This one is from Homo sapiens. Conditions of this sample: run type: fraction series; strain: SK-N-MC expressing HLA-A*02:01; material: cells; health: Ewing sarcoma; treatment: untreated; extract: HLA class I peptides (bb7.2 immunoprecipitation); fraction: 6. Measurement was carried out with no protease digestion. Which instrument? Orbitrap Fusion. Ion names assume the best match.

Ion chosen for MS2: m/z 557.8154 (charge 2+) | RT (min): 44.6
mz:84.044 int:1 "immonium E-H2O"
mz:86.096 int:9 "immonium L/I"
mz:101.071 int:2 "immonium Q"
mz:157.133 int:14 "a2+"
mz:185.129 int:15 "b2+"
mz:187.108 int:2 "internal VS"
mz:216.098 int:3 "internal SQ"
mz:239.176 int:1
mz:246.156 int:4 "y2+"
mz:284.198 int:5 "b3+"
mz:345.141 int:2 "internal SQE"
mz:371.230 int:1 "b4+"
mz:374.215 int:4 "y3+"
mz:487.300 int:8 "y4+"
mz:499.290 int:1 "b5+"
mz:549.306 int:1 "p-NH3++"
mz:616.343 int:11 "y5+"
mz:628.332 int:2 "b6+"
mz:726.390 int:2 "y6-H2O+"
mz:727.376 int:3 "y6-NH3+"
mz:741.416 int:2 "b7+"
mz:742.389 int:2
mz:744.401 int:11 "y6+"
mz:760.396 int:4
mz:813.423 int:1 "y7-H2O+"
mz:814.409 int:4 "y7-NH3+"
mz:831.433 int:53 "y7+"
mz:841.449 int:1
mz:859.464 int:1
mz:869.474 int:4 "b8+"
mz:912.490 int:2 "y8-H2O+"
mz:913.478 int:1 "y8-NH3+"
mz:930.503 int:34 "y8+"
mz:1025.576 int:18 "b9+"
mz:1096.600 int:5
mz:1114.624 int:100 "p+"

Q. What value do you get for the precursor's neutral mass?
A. In daltons, 1113.616, from (m/z − 1.00728) × 2.

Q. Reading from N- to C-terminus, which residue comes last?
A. Alanine, written A.

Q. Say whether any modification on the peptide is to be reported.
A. None to report.

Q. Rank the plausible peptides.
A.
1. ALVSQELQRA, 99%